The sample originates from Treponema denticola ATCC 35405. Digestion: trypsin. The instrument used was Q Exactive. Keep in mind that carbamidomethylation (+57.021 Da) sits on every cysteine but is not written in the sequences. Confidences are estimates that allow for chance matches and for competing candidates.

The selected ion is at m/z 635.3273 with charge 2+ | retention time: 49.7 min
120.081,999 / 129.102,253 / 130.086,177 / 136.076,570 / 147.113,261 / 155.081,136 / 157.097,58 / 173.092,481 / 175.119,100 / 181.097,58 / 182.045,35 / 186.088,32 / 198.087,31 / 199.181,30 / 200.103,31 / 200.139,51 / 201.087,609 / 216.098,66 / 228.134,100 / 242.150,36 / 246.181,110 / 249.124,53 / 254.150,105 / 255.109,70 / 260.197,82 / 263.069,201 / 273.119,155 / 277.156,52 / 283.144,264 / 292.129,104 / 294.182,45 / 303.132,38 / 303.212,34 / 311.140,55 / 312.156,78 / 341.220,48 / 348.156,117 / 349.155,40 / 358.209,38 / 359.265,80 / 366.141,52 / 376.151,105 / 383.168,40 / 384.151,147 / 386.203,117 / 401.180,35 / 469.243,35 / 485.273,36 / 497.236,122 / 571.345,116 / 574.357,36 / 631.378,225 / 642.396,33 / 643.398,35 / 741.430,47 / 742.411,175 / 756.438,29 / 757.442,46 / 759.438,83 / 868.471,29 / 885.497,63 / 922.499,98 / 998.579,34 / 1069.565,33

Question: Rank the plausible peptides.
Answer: AEFYQGSQLVK - 0.99

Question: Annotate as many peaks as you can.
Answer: y_1+ = 147.113, y_2+ = 246.181, y_3+ = 359.265, y_5+ = 574.357, y_6+ = 631.378, y_7+ = 759.438, y_8+ = 922.499, y_9+ = 1069.565, b_2+ = 201.087, b_3+ = 348.156, y_1-H2O+ = 129.102, y_1-NH3+ = 130.086, y_7-H2O+ = 741.430, y_7-NH3+ = 742.411, a_2+ = 173.092, internal QG = 186.088, internal SQ-H2O = 198.087, internal SQ = 216.098, internal QL = 242.150, internal QGS-H2O = 255.109, internal QGS = 273.119, internal FY-CO = 283.144, internal YQ = 292.129, internal FY = 311.140, internal QLV = 341.220, internal GSQL = 386.203, internal QGSQ = 401.180, immonium F = 120.081, immonium Y = 136.076

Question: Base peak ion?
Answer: It is immonium F at m/z 120.081: the immonium ion of phenylalanine.

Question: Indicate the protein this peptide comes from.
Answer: Uncharacterized protein TP-0789 domain-containing protein (TDE_0468, Q73QH5), residues 189 to 199.

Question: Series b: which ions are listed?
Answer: b2 and b3.

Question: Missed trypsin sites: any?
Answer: No.